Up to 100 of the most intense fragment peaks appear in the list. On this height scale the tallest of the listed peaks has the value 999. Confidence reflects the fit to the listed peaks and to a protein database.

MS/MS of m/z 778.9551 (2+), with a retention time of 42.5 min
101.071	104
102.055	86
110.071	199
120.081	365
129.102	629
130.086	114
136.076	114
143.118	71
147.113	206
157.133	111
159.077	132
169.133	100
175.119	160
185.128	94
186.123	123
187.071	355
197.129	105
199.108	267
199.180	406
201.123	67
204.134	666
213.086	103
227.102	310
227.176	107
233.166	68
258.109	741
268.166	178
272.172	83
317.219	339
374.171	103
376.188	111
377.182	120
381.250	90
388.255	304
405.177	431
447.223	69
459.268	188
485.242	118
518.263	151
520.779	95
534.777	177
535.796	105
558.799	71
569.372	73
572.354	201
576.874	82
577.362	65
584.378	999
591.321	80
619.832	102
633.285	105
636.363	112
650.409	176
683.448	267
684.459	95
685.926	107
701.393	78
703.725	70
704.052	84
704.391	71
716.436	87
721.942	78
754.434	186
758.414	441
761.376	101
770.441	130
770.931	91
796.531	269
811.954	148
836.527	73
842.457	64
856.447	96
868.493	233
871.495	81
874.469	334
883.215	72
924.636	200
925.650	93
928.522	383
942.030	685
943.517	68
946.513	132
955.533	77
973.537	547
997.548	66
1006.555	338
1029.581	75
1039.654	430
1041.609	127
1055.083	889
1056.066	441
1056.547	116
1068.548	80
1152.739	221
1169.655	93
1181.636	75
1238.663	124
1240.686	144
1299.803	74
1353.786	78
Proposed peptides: {"DAAFLDKLVPVALGK": "almost certain"}
Elemental formula: C73H121N17O20 | Monoisotopic mass: 1555.8974 Da | Precursor mass error: -1.1 ppm | Cleavages seen: 13 of 14 | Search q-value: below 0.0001 | Precursor neutral mass: 1555.896 Da | Order not fixed by the main ion series: D1-A2
Fragment assignments: 584.378 y6; 258.109 b3; 204.134 y2; 129.102 y1-H2O; 973.537 b9; 405.177 b4; 1039.654 y10; 120.081 F immonium; 187.071 b2; 317.219 y3; 874.469 b8; 388.255 y4; 796.531 y8; 683.448 y7; 1152.739 y11; 147.113 y1; 924.636 y9; 268.166 internal-PVA; 650.409 y12++; 518.263 b5; 1240.686 b12; 159.077 a2; 770.441 prec-NH3++; 186.123 y2-H2O; 377.182 a4; 130.086 y1-NH3; 376.188 internal-FLD; 157.133 internal-AL-CO; 685.926 y13++; 197.129 internal-VP; 535.796 b10++; 633.285 b6; 761.376 b7; 169.133 internal-VP-CO; 856.447 b8-H2O; 185.128 internal-AL; 1169.655 b11; 381.250 internal-PVAL; 576.874 y11++; 1353.786 b13; 955.533 b9-H2O; 1299.803 y12; 447.223 internal-AFLD
Likely also present: LIPEFIDRPNVLGIGEIGLNR/3 at m/z 779.11, with 175.119 y1; 227.176 b2; 459.268 y4; 572.354 y5; 701.393 y6; 758.414 y7; 871.495 y8; 928.522 y9; 1041.609 y10

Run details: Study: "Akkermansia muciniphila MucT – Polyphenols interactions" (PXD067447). Sampled organism(s): Akkermansia muciniphila ATCC BAA-835. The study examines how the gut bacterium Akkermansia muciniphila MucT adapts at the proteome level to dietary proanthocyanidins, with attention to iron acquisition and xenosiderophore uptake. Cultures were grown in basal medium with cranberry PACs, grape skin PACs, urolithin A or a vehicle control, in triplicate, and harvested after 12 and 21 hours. Experimental condition: strain: MucT (ATCC BAA-835); material: cells; medium: basal medium; treatment: vehicle control; time: 21 h. The proteins underwent trypsin digestion. Mass spectrometer: Orbitrap Exploris 480. Fragmentation method: HCD.